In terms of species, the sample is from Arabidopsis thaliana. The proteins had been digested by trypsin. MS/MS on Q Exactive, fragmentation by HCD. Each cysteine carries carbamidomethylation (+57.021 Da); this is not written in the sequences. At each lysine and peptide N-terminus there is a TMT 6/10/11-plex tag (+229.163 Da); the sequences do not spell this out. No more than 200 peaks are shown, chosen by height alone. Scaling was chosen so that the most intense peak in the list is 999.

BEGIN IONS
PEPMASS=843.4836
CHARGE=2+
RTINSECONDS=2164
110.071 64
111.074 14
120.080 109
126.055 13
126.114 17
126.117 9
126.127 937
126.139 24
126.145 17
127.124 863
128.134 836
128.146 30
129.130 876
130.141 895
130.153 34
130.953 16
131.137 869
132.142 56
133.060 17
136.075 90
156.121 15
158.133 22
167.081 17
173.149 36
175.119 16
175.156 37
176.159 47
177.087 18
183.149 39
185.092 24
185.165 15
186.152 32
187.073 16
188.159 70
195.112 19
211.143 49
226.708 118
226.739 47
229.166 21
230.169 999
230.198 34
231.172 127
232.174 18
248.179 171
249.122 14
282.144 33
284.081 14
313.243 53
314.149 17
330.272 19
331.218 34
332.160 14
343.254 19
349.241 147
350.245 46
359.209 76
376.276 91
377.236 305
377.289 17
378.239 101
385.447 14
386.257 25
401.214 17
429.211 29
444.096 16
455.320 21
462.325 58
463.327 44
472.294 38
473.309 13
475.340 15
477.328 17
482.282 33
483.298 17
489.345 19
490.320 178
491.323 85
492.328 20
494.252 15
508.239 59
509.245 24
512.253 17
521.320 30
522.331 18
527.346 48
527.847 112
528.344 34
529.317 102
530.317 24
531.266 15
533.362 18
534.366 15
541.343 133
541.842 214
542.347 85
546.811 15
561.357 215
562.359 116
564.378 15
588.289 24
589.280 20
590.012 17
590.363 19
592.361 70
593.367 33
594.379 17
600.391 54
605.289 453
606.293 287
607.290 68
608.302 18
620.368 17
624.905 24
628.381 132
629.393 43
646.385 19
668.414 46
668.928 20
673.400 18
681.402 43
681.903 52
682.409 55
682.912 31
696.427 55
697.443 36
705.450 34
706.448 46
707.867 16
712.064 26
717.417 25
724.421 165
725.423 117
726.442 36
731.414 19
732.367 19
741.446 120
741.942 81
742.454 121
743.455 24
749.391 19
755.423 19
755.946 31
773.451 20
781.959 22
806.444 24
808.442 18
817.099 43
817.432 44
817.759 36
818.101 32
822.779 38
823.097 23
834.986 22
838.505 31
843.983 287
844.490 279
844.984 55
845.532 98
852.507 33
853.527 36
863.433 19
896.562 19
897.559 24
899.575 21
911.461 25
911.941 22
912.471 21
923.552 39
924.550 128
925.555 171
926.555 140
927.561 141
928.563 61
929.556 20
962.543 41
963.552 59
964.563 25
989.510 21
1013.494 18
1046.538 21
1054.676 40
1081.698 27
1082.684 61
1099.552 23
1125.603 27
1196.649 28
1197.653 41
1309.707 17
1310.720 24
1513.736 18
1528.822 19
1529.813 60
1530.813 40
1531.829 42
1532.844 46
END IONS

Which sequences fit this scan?
FIAYKPPSFTG
How sure: 99%
Other candidates: n/a

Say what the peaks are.
120.080 Imm-F; 126.117 reporter; 126.127 reporter; 127.124 reporter; 128.134 reporter; 129.130 reporter; 130.141 reporter; 131.137 reporter; 132.142 reporter+i; 136.075 Imm-Y; 177.087 y2; 230.169 whole tag; 231.172 whole tag+i; 232.174 whole tag+2i; 282.144 int PPS; 314.149 int PSF-H2O; 332.160 int PSF; 349.241 a1; 350.245 a1+i; 377.236 b1; 378.239 b1+i; 429.211 int PPSF; 462.325 a2; 490.320 b2; 491.323 b2+i; 492.328 b2+2i; 508.239 y5; 509.245 y5+i; 533.362 a3; 541.343 b5²⁺; 561.357 b3; 562.359 b3+i; 592.361 int AYK; 593.367 int AYK+i; 594.379 int AYK+2i; 605.289 y6; 606.293 y6+i; 607.290 y6+2i; 608.302 y6+3i; 629.393 b7-H2O²⁺; 673.400 b8-NH3²⁺; 681.903 b8²⁺; 682.409 b8²⁺+i; 682.912 b8²⁺+2i; 696.427 a4; 705.450 int IAYK; 724.421 b4; 725.423 b4+i; 962.543 y7; 1125.603 y8; 1196.649 y9; 1197.653 y9+i

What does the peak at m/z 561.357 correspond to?
The peak at m/z 561.357 belongs to b3, i.e. the first 3 residues (FIA), charge 1+.

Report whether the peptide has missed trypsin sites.
The peptide contains none.

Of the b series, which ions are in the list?
b1, b2, b3, b4, b5 and b8.